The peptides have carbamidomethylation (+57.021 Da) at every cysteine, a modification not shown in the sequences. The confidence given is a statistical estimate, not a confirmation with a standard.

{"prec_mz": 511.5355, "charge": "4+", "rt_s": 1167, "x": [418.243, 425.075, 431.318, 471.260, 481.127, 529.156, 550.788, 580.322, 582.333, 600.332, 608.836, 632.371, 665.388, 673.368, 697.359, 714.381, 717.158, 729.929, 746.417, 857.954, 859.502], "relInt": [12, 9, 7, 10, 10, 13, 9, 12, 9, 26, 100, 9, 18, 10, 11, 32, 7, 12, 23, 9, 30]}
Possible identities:
1. KALESANLGGDKLNTIDKR, probability 99%
Modifications: none
Mass error: +0.4 ppm
Share of listed intensity explained: 77%
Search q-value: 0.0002
Measured neutral mass: 2042.113 Da
Peak identities:
y3	418.24
y5	632.37
y6	746.42
y7	859.50
y10++	580.32
y11++	608.84
y12++	665.39
b6	600.33
b7	714.38
b10++	471.26
b6-H2O	582.33
b7-NH3	697.36

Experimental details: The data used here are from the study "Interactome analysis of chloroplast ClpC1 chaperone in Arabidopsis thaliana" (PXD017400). The material is from Arabidopsis thaliana. Conditions of this sample: material: rosette leaf, StrepTactin affinity eluate. Proteins were proteolysed with trypsin. Spectra were acquired on Q Exactive.